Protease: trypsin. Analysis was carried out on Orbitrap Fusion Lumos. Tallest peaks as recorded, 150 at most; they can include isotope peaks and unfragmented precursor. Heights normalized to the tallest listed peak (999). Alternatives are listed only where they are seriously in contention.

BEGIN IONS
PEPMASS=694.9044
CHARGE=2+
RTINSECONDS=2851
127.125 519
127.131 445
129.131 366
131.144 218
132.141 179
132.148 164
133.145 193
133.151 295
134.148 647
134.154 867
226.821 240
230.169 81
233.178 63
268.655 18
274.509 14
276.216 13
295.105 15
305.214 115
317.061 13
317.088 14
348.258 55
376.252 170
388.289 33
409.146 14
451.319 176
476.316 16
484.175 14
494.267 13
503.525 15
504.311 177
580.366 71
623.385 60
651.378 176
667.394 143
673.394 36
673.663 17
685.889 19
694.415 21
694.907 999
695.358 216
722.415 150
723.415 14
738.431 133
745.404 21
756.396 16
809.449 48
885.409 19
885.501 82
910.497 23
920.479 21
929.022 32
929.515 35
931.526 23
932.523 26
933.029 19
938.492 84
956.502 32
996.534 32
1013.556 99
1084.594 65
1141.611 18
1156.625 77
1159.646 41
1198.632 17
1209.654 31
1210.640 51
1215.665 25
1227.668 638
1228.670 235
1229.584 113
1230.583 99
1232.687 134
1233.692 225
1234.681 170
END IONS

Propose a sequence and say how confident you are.
#1 [TMTpro]-AQFASEK[TMTpro] 99%

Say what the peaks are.
127.125 (reporter), 127.131 (reporter), 129.131 (reporter), 131.144 (reporter), 132.141 (reporter), 132.148 (reporter), 133.145 (reporter), 133.151 (reporter), 134.148 (reporter), 134.154 (reporter), 305.214 (intact tag), 348.258 (a1), 376.252 (b1), 451.319 (y1), 476.316 (a2), 504.311 (b2), 580.366 (y2), 623.385 (a3), 651.378 (b3), 667.394 (y3), 694.907 (precursor 2+), 722.415 (b4), 723.415 (b4 isotope), 738.431 (y4), 809.449 (b5), 885.501 (y5), 910.497 (a6), 920.479 (b6-H2O), 938.492 (b6), 996.534 (y6-NH3), 1013.556 (y6)

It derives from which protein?
DNA recombination protein rmuC (Bd0545, Q6MQC9), residues 31 to 37.

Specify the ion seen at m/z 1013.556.
For m/z 1013.556, the assignment is y6: the last 6 residues (QFASEK), charge 1+.

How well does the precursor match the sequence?
Calculation gives m/z 694.9051, hence an error of -1.0 ppm.

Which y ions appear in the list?
y1, y2, y3, y4, y5 and y6.